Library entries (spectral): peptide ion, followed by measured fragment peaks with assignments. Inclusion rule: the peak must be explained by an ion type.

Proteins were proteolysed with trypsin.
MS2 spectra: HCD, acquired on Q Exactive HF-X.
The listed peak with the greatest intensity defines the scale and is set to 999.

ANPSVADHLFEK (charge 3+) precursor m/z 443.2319
[110.07, 408] = immonium H, [120.08, 299] = immonium F, [129.10, 901] = y1-H2O
[130.09, 523] = y1-NH3, [147.12, 856] = y1, [169.06, 999] = b2-NH3
[186.09, 851] = b2, [258.15, 255] = y2-H2O, [381.54, 397] = y10 3+
[423.23, 308] = y3, [523.27, 284] = y9 2+, [536.31, 302] = y4
[571.80, 420] = y10 2+, [673.38, 327] = y5, [859.44, 559] = y7
[958.51, 259] = y8, [1045.55, 430] = y9
Reliability: 0.99

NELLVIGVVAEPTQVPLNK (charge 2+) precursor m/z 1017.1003
[147.11, 111] = y1, [169.14, 155] = internal VP-CO, [197.13, 138] = internal VP
[244.10, 300] = b2, [261.16, 122] = y2, [329.19, 106] = a3
[357.18, 763] = b3, [426.24, 97] = internal PTQV, [470.27, 574] = b4
[471.30, 999] = y4, [569.34, 415] = b5, [682.43, 108] = b6
[838.52, 114] = b8, [896.53, 381] = y8, [1025.58, 108] = y9
[1096.62, 232] = y10, [1195.69, 220] = y11, [1351.77, 332] = y13
[1464.86, 187] = y14
Reliability: 0.99

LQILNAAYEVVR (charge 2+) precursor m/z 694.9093
[175.12, 100] = y1, [214.16, 79] = a2, [225.13, 148] = b2-NH3
[242.15, 999] = b2, [355.24, 301] = b3, [665.37, 121] = y5
[736.41, 244] = y6, [807.45, 155] = y7, [921.49, 443] = y8
[1034.58, 445] = y9, [1147.66, 425] = y10
Reliability: 0.99

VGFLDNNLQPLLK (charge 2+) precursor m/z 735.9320
[120.08, 920] = immonium F, [129.10, 166] = a2, [130.09, 94] = y1-NH3
[147.11, 255] = y1, [201.13, 738] = internal LD-CO, [211.15, 135] = internal PL
[229.12, 341] = internal LD, [260.20, 213] = y2, [304.17, 455] = b3
[356.20, 186] = internal NLQ, [470.34, 999] = y4, [581.38, 104] = y5-NH3
[598.40, 102] = y5, [711.49, 106] = y6, [825.53, 111] = y7
[939.57, 179] = y8, [1054.60, 406] = y9, [1167.69, 177] = y10
Reliability: 0.99